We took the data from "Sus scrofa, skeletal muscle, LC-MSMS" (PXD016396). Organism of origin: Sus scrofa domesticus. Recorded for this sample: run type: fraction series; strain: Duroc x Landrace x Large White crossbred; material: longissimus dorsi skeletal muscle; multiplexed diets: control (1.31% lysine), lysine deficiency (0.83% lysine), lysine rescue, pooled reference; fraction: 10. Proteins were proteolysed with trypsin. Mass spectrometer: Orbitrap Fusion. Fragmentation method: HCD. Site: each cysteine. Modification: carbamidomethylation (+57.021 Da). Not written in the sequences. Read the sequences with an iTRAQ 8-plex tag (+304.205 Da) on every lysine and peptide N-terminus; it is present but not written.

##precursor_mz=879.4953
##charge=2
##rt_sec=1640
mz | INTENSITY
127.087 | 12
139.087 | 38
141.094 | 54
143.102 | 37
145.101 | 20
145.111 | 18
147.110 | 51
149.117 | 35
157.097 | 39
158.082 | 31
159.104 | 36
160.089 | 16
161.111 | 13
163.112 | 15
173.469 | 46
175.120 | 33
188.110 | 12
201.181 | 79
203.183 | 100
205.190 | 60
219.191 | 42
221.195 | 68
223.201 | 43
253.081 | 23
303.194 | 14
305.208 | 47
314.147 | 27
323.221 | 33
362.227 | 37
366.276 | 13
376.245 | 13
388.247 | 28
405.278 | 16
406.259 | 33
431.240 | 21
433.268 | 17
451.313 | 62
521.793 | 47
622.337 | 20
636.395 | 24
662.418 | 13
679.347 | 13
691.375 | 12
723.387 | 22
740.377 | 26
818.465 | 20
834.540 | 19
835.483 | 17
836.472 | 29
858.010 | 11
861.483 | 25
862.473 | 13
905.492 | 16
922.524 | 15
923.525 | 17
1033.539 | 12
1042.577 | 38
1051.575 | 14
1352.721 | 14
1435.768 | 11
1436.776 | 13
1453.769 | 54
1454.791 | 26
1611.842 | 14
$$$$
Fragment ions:
* 451.313 = y1
* 636.395 = y3
* 835.483 = y5
* 922.524 = y6
* 1352.721 = y10
* 406.259 = b1
* 622.337 = b3
* 723.387 = b4
* 836.472 = b5
* 1051.575 = b7
* 818.465 = b5-H2O
* 905.492 = b6-H2O
* 1033.539 = b7-H2O
* 923.525 = y6 13C
Ranking:
1. TSETLSQAGQK (confidence 99%)
Mods: only the fixed ones; Formula: C60[13C]14H128N20[15N]2O26; Calculated monoisotopic mass: 1756.9781 Da; Error: -1.1 ppm; Bond coverage: 8 of 10; Stretches of unproven order: S2-E3, G9-Q10